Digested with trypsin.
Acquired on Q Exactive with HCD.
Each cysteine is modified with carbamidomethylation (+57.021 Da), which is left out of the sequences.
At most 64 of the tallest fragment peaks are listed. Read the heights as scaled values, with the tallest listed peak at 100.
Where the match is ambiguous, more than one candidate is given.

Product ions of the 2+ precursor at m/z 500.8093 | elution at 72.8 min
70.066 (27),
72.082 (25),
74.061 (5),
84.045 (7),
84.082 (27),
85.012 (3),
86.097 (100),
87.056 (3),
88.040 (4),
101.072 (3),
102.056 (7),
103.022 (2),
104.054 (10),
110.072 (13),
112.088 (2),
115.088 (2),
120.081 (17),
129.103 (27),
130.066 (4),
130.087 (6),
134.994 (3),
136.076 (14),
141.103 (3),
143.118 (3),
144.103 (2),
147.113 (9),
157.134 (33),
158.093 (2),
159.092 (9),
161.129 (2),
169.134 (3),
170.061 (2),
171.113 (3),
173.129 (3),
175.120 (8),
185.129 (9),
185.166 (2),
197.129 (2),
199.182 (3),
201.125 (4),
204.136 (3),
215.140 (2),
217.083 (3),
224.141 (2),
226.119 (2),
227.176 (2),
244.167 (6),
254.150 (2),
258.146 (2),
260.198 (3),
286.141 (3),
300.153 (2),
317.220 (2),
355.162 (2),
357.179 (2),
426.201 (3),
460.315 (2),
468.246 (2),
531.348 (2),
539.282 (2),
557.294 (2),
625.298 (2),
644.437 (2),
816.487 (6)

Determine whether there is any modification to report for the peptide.
None to report.

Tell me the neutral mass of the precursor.
999.604 Da, i.e. (m/z − 1.00728) × 2.

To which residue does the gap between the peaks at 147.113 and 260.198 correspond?
The gap equals 113.085 and corresponds to leucine or isoleucine (L/I), which has a residue mass of 113.084.

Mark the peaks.
147.113 [y1]; 260.198 [y2]; 460.315 [y4]; 531.348 [y5]; 644.437 [y6]; 816.487 [y8]; 185.129 [b2]; 357.179 [b4]; 129.103 [y1-H2O]; 130.087 [y1-NH3]; 224.141 [b3-H2O]; 157.134 [a2]; 286.141 [internal LGD]; 84.082 [Imm-K-NH3]; 86.097 [Imm-L/I]; 88.040 [Imm-D]

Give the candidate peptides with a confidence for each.
ALGDIASIIK, probability 99%

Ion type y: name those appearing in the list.
y1, y2, y4, y5, y6 and y8.

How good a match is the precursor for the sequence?
m/z calculated: 500.8055. Resulting error: +7.6 ppm.